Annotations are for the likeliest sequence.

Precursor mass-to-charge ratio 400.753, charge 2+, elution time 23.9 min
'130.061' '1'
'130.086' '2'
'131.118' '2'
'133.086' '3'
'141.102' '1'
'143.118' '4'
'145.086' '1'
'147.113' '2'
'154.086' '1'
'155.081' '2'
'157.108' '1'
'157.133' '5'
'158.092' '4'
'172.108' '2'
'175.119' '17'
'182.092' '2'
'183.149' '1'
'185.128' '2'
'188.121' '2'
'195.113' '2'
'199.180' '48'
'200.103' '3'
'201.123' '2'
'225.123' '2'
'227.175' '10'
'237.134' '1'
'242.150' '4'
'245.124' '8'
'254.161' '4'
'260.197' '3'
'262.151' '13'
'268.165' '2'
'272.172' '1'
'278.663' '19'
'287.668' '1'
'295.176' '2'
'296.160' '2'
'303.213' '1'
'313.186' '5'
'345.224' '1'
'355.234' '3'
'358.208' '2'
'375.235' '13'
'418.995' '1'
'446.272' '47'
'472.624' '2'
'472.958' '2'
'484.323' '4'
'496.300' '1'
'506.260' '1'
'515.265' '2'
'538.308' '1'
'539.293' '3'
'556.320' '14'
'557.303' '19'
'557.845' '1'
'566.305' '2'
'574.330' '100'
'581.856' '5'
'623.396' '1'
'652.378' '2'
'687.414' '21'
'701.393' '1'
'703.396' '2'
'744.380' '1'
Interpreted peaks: y1 175.119, y2 262.151, y3 375.235, y4 446.272, y5 574.330, y5^2+ 287.668, y6 687.414, b2 227.175, b3 355.234, y1-H2O 157.108, y1-NH3 158.092, y2-NH3 245.124, y3-NH3 358.208, y5-H2O 556.320, y5-NH3 557.303, y5-H2O^2+ 278.663, a2 199.180, int. AI-CO 157.133, int. QA-CO 172.108, int. AI 185.128, int. QA 200.103, int. IS 201.123, int. LQ 242.150, int. LQA 313.186
Top candidate: LLQAISR
Confidence: very strong, 98%
Modifications: none
Chemical formula: C35H65N11O10
Calculated monoisotopic mass: 799.4916 Da
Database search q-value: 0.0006

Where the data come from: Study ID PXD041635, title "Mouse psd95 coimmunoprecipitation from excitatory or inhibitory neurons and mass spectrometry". Organism: Mus musculus. The sample: genotype: PSD95-GFP knock-in, Cre in vGAT inhibitory neurons; neuron type: inhibitory; extract: GFP nanobody pull-down of PSD95 complexes. Digestion of the proteins employed trypsin. Peptides were fragmented with HCD and the spectra were recorded on LTQ.